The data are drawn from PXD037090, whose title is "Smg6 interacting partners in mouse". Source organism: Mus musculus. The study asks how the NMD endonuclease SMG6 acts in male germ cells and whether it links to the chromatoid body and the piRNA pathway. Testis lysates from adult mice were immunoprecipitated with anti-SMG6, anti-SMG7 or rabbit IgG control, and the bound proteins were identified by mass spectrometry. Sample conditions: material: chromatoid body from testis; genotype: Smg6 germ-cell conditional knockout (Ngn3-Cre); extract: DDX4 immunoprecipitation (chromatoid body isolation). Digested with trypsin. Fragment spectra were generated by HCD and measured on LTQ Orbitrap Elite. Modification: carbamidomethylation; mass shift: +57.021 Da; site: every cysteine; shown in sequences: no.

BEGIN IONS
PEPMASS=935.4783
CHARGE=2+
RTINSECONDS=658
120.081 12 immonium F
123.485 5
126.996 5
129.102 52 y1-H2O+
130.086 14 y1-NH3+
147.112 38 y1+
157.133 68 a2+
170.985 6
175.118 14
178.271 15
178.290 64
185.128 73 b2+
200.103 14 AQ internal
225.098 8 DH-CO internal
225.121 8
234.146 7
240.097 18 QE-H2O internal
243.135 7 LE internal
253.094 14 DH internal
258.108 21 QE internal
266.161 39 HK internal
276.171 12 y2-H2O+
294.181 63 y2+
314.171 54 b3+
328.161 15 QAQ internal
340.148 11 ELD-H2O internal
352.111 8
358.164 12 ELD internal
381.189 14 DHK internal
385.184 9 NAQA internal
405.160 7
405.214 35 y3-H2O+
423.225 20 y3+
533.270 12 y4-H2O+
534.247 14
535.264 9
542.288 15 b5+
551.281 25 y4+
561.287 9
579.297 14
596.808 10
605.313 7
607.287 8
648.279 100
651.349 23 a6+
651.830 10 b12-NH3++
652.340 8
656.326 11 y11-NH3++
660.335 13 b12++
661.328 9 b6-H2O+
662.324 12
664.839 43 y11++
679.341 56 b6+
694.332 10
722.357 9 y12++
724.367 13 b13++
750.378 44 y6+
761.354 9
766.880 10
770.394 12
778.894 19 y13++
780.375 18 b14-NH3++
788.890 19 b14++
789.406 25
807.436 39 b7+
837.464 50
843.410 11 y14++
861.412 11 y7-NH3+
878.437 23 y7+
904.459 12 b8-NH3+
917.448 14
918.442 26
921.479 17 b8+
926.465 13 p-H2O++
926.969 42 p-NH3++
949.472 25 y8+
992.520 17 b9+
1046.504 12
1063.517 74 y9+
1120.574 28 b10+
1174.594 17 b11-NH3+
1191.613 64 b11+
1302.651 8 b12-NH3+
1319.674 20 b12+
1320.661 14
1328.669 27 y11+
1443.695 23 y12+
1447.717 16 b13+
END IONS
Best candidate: ALELDHKNAQAQQEFK (almost certain, 99%)
Precursor error: +2.1 ppm
Matched intensity: 74%
Bonds covered: 14 of 15
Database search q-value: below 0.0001
Protein: DnaJ homolog subfamily C member 7 (Dnajc7, Q9QYI3)
Protein positions: 122-137
Order not shown by the fragments: A1-L2